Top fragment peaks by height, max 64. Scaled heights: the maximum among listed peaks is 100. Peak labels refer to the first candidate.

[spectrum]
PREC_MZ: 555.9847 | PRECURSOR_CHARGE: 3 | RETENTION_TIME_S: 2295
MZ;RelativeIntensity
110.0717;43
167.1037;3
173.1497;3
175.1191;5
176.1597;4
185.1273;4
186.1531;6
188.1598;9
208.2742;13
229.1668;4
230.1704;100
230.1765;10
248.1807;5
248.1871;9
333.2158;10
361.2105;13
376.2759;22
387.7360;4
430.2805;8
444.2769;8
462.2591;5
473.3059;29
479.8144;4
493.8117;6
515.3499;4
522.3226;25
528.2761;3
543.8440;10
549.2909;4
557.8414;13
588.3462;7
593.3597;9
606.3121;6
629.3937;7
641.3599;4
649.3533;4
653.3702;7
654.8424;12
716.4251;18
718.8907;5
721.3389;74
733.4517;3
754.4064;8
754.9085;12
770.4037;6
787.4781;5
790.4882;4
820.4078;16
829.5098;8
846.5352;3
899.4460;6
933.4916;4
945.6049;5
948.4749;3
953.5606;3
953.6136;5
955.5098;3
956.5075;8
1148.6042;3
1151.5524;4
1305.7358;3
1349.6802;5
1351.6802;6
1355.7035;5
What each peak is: 376.2759 y(1)+ +K(+229.16), 733.4517 y(4)+ +SNR, 846.5352 y(5)+ +L, 945.6049 y(6)+ +V, 473.3059 y(6)++, 1305.7358 y(10)+, 653.3702 y(10)++, 361.2105 b(1)+ +(+229.16)-M, 462.2591 b(2)+ +T, 549.2909 b(3)+ +S, 606.3121 b(4)+ +G, 721.3389 b(5)+ +D, 820.4078 b(6)+ +V, 933.4916 b(7)+ +L, 515.3499 y(2)-NH3+, 629.3937 y(3)-NH3+, 716.4251 y(4)-NH3+, 829.5098 y(5)-NH3+, 333.2158 a(1)+, 230.1704 cleaved tag
Shortlist:
1) (+229.16)-MTSGDVLSNRK(+229.16) (99%)
PTMs: a TMT 6/10/11-plex tag on the N-terminus and a TMT 6/10/11-plex tag on K11 | Molecular formula: C64[13C]8H126N18[15N]2O22S | Calculated mass: 1664.9285 Da | Intensity explained: 51% | Protein's organism: Homo sapiens | Precursor neutral mass: 1664.932 Da

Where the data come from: In terms of species, the sample is from Homo sapiens. Protease used: trypsin. These are HCD spectra acquired on Q Exactive HF.